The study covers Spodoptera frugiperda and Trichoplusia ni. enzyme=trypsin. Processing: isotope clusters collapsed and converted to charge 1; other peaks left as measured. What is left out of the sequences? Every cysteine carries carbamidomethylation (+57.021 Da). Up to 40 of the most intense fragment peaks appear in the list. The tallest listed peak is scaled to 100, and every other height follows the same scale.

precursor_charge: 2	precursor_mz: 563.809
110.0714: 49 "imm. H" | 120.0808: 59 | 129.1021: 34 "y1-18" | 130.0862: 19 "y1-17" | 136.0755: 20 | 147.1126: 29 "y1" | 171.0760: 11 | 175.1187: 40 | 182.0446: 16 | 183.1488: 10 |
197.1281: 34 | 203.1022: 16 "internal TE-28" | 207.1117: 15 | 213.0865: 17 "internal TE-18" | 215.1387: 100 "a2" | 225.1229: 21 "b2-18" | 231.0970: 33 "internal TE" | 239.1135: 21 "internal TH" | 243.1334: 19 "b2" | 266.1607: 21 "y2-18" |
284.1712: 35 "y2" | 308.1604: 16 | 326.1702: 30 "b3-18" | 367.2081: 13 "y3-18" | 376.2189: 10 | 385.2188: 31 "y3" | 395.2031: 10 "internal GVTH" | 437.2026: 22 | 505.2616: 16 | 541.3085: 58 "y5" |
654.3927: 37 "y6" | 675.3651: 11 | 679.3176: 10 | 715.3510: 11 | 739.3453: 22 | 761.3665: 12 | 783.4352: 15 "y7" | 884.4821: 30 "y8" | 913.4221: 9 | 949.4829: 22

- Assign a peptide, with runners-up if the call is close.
  ELTEIGVTHK
Estimated probability: 99%
Alternatives: nothing close

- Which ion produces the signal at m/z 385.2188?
  Identity of m/z 385.2188: y3 - the last 3 residues (THK), charge 1+.

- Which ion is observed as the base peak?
  The signal at m/z 215.1387 is annotated a2: the first 2 residues (EL), charge 1+, minus CO.

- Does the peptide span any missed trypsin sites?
  No site was missed.